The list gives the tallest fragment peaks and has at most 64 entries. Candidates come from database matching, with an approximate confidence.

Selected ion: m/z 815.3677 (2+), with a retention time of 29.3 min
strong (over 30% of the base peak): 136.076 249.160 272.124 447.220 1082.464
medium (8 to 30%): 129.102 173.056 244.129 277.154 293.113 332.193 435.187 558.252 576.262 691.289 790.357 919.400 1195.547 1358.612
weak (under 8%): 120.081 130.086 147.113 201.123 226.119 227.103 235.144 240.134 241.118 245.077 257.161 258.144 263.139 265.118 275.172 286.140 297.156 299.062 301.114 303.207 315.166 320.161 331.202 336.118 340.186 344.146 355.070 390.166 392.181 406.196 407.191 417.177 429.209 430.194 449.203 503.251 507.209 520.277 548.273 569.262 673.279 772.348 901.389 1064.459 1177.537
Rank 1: DGVYIYEVDENGEK
Confidence in the match: near certain
Calculated monoisotopic mass: 1628.7206 Da | Mass error: +0.2 ppm | Share of listed intensity explained: 87% | Protein match: Lipoprotein (Cthe_1834, A3DGH6) | Position in protein: 165-178 | Species: Acetivibrio thermocellus | Precursor neutral mass: 1628.721 Da | Peptide ends: one end was not made by the enzyme
Assigned peaks: 129.102 (y1-H2O), 130.086 (y1-NH3), 136.076 (imm. Y), 147.113 (y1), 173.056 (b2), 235.144 (internal-VY-CO), 244.129 (a3), 245.077 (internal-DE), 249.160 (internal-YI-CO), 258.144 (y2-H2O), 263.139 (internal-VY), 265.118 (internal-YE-CO), 272.124 (b3), 277.154 (internal-YI), 293.113 (internal-YE), 301.114 (internal-ENG), 315.166 (y3-H2O), 320.161 (internal-GVY), 344.146 (internal-EVD), 392.181 (internal-YEV), 406.196 (internal-IYE), 407.191 (a4), 417.177 (b4-H2O), 429.209 (y4-H2O), 430.194 (y4-NH3), 435.187 (b4), 447.220 (y4), 507.209 (internal-YEVD), 520.277 (a5), 548.273 (b5), 558.252 (y5-H2O), 569.262 (internal-YIYE), 576.262 (y5), 673.279 (y6-H2O), 691.289 (y6), 772.348 (y7-H2O), 790.357 (y7), 901.389 (y8-H2O), 919.400 (y8), 1064.459 (y9-H2O), 1082.464 (y9), 1177.537 (y10-H2O), 1195.547 (y10), 1358.612 (y11)

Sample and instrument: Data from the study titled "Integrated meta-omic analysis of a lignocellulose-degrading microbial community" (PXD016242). Experimental condition: organism: SEM1b microbial consortium (Ruminiclostridium thermocellum, Coprothermobacter proteolyticus, Methanothermobacter thermautotrophicus and others); material: cells from culture; medium: spruce cellulose medium; time: 13 h. For digestion, trypsin was used. MS2 spectra: HCD, acquired on Q Exactive.